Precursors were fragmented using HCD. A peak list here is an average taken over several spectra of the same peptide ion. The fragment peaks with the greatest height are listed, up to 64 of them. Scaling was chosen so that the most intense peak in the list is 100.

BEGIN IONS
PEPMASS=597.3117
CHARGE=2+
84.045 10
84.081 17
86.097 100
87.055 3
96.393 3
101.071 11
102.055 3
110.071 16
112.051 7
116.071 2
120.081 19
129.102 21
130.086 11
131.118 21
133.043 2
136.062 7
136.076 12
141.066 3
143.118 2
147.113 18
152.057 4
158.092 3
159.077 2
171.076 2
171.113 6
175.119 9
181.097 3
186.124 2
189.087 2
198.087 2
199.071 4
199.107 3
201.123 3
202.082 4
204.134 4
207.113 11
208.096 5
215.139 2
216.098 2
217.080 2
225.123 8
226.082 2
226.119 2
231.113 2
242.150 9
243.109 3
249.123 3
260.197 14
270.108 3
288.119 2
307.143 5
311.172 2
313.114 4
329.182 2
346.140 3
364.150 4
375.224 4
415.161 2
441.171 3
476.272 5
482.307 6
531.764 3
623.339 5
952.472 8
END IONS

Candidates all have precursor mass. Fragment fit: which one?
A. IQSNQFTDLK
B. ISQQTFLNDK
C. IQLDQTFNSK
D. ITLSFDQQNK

Best fit: A

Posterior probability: 99%
Fragment annotation:
ion	m/z
immonium L/I	86.097
y1-H2O	129.102
immonium F	120.081
y1	147.113
immonium K-NH3	84.081
y2	260.197
immonium Q	101.071
y1-NH3	130.086
immonium Q-NH3	84.045
b2	242.150
y8	952.472
b2-NH3	225.123
y4	476.272
y5	623.339
int TD-H2O	199.071
y3	375.224
int SN	202.082
int FTD	364.150
int FT	249.123
int NQ	243.109
int FTD-H2O	346.140
y9-H2O++	531.764
immonium N	87.055
int TD	217.080
int FT-H2O	231.113
b3	329.182
int TD-CO	189.087
b3-H2O	311.172
int QS	216.098
int QS-H2O	198.087